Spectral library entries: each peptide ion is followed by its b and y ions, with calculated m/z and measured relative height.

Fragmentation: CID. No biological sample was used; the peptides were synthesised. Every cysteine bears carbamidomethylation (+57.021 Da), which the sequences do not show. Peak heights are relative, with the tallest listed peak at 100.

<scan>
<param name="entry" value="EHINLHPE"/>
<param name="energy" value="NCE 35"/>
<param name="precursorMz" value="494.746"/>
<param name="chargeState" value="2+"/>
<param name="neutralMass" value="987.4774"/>
<productMz>245.113 267.109 372.693 380.193 382.172 421.219 430.225 607.320 609.299 722.383 744.379</productMz>
<ab>100 29 3 26 27 9 35 7 99 86 50</ab>
<annotation>"y2+" "b2+" "b6++" "b3+" "y3+" "b7++" "y7++" "b5+" "y5+" "y6+" "b6+"</annotation>
</scan>

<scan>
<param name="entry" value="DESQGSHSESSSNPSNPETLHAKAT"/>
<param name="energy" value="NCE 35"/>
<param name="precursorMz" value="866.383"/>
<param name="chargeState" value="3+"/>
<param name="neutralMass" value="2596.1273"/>
<productMz>245.077 319.198 371.216 390.235 460.167 484.264 522.697 527.294 541.285 566.213 584.801 604.221 609.729 633.328 640.378 666.750 690.349 715.277 733.865 741.425 758.793 777.381 815.814 820.897 828.312 928.935 957.354 967.521 979.386 997.464 1035.928 1040.980 1044.386 1069.491 1081.564 1104.457 1131.418 1133.520 1139.976 1168.596 1177.036 1204.023 1218.451 1265.648 1332.493 1379.691 1516.578 1630.621</productMz>
<ab>1 4 1 9 2 20 4 18 3 4 3 4 3 20 12 14 3 6 6 27 7 21 27 25 17 14 10 100 6 8 8 3 8 20 23 30 7 5 18 7 8 7 10 25 52 2 3 10</ab>
<annotation>"b2+" "y3+" "y7++" "y4+" "b4+" "y9++" "b10++" "y5+" "y10++" "b11++" "y11++" "b6+" "b12++" "y12++" "y6+" "b13++" "y13++" "b14++" "y14++" "y7+" "b15++" "y15++" "b16++" "y16++" "b8+" "y18++" "b9+" "y9+" "b19++" "y19++" "b20++" "y20++" "b10+" "y21++" "y10+" "b21++" "b11+" "y22++" "b22++" "y11+" "y23++" "b23++" "b12+" "y12+" "b13+" "y13+" "b15+" "b16+"</annotation>
</scan>

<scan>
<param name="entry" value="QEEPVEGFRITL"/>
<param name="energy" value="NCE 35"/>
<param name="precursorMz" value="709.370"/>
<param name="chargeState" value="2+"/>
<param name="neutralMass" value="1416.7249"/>
<productMz>233.150 258.108 346.234 387.151 467.771 484.204 502.335 516.298 536.757 580.819 583.272 593.299 643.822 645.340 649.403 769.336 835.467 916.405 934.536 1031.588 1072.506 1160.631 1185.590</productMz>
<ab>15 14 8 37 4 1 75 87 3 15 14 35 72 5 20 5 100 17 4 99 4 25 8</ab>
<annotation>"y2+" "b2+" "y3+" "b3+" "y8++" "b4+" "y4+" "y9++" "b9++" "y10++" "b5+" "b10++" "b11++" "y11++" "y5+" "b7+" "y7+" "b8+" "y8+" "y9+" "b9+" "y10+" "b10+"</annotation>
</scan>

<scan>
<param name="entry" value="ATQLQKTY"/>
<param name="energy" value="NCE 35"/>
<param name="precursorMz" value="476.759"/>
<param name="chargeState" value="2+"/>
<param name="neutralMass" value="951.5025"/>
<productMz>173.092 182.081 283.129 301.151 386.222 390.716 411.224 414.235 441.240 539.282 542.293 652.366 670.388 771.436 780.425</productMz>
<ab>12 63 41 15 29 41 32 22 12 34 22 44 22 100 22</ab>
<annotation>"b2+" "y1+" "y2+" "b3+" "b7++" "y6++" "y3+" "b4+" "y7++" "y4+" "b5+" "y5+" "b6+" "b7+" "y6+"</annotation>
</scan>

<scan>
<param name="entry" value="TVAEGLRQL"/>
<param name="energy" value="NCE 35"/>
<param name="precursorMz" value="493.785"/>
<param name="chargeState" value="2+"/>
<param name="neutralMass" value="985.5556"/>
<productMz>201.123 260.160 272.160 364.208 393.727 401.203 416.262 428.238 443.261 458.225 529.346 571.309 586.367 715.410 727.410 786.447 855.468</productMz>
<ab>41 5 10 1 36 16 26 27 2 4 8 12 38 20 15 100 6</ab>
<annotation>"b2+" "y2+" "b3+" "b7++" "y7++" "b4+" "y3+" "b8++" "y8++" "b5+" "y4+" "b6+" "y5+" "y6+" "b7+" "y7+" "b8+"</annotation>
</scan>

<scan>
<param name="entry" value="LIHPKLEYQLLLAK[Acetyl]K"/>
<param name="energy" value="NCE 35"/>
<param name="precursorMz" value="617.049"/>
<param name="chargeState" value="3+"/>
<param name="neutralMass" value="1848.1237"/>
<productMz>227.175 317.218 364.234 388.255 497.790 501.340 509.818 561.819 589.382 674.903 694.929 702.466 727.508 731.445 743.456 766.964 811.985 831.509 852.016 855.566 868.527 994.572 1018.630 1122.631</productMz>
<ab>7 9 35 31 4 47 5 35 7 49 7 4 29 29 100 9 69 13 18 5 2 4 4 4</ab>
<annotation>"b2+" "y2+" "b3+" "y3+" "b8++" "y4+" "y8++" "b9++" "b5+" "b11++" "y11++" "b6+" "y6+" "b12++" "y12++" "b13++" "y13++" "b7+" "b14++" "y7+" "y14++" "b8+" "y8+" "b9+"</annotation>
</scan>

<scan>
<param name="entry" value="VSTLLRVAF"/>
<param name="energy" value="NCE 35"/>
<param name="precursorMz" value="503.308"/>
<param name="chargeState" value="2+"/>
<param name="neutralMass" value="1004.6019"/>
<productMz>166.086 187.108 237.123 288.155 336.192 359.734 385.250 401.239 410.258 420.769 453.774 492.293 514.324 605.377 670.425 718.461 769.493 819.509 840.530 906.541</productMz>
<ab>13 5 8 1 4 2 3 100 8 24 2 12 2 29 11 11 16 18 37 4</ab>
<annotation>"y1+" "b2+" "y2+" "b3+" "y3+" "y6++" "b7++" "b4+" "y7++" "b8++" "y8++" "y4+" "b5+" "y5+" "b6+" "y6+" "b7+" "y7+" "b8+" "y8+"</annotation>
</scan>

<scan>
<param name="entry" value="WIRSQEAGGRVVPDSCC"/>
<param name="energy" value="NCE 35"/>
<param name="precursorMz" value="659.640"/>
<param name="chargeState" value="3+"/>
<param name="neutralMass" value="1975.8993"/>
<productMz>339.079 571.297 620.831 638.191 670.365 671.362 737.259 776.405 819.921 899.936</productMz>
<ab>1 4 9 35 100 24 1 5 11 37</ab>
<annotation>"y2+" "b10++" "b11++" "y5+" "b12++" "b5+" "y6+" "b14++" "b15++" "b16++"</annotation>
</scan>

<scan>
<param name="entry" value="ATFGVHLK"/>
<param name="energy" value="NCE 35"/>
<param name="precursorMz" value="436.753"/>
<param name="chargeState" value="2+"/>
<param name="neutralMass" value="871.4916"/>
<productMz>147.113 173.092 260.197 277.176 307.158 320.160 350.711 363.700 377.182 397.256 401.235 476.250 496.324 553.346 613.309 700.414 726.393 801.462</productMz>
<ab>9 22 12 4 1 2 80 3 5 13 48 5 9 66 16 100 16 3</ab>
<annotation>"y1+" "b2+" "y2+" "y5++" "b6++" "b3+" "y6++" "b7++" "b4+" "y3+" "y7++" "b5+" "y4+" "y5+" "b6+" "y6+" "b7+" "y7+"</annotation>
</scan>

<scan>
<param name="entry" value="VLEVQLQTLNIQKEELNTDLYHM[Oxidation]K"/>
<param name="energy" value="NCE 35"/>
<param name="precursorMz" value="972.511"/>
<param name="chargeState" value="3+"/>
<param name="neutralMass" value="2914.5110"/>
<productMz>294.148 342.202 354.181 411.694 431.207 441.271 519.240 569.329 575.782 594.270 640.303 682.413 704.824 707.354 754.446 768.872 810.472 818.967 822.381 832.901 883.488 889.443 911.520 923.429 940.030 946.465 997.052 1003.007 1024.604 1037.472 1047.576 1053.530 1105.089 1117.560 1138.647 1150.556 1161.631 1174.102 1238.131 1243.163 1251.731 1279.599 1287.665 1311.692 1352.187 1379.789 1385.210 1408.641 1536.736 1636.927 1664.795 1765.969 1879.053</productMz>
<ab>3 12 2 1 9 8 2 9 5 10 6 16 3 22 4 10 15 6 15 8 20 19 11 29 41 46 6 29 9 27 12 61 6 70 5 19 9 100 81 10 10 17 69 24 65 4 9 6 2 2 1 2 2</ab>
<annotation>"y2+" "b3+" "y5++" "y6++" "y3+" "b4+" "y8++" "b5+" "y9++" "y4+" "y10++" "b6+" "y11++" "y5+" "b13++" "y12++" "b7+" "b14++" "y6+" "y13++" "b15++" "y14++" "b8+" "y7+" "b16++" "y15++" "b17++" "y16++" "b9+" "y8+" "b18++" "y17++" "b19++" "y18++" "b10+" "y9+" "b20++" "y19++" "y20++" "b21++" "b11+" "y10+" "y21++" "b22++" "y22++" "b12+" "b23++" "y11+" "y12+" "b14+" "y13+" "b15+" "b16+"</annotation>
</scan>

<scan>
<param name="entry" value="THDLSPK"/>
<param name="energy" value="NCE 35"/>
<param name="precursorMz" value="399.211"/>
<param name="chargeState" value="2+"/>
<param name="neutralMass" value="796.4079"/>
<productMz>147.113 239.114 244.166 326.158 331.198 348.687 354.141 444.282 467.225 554.257 559.309 651.310 696.367</productMz>
<ab>4 58 18 1 6 67 27 25 5 17 100 6 2</ab>
<annotation>"y1+" "b2+" "y2+" "b6++" "y3+" "y6++" "b3+" "y4+" "b4+" "b5+" "y5+" "b6+" "y6+"</annotation>
</scan>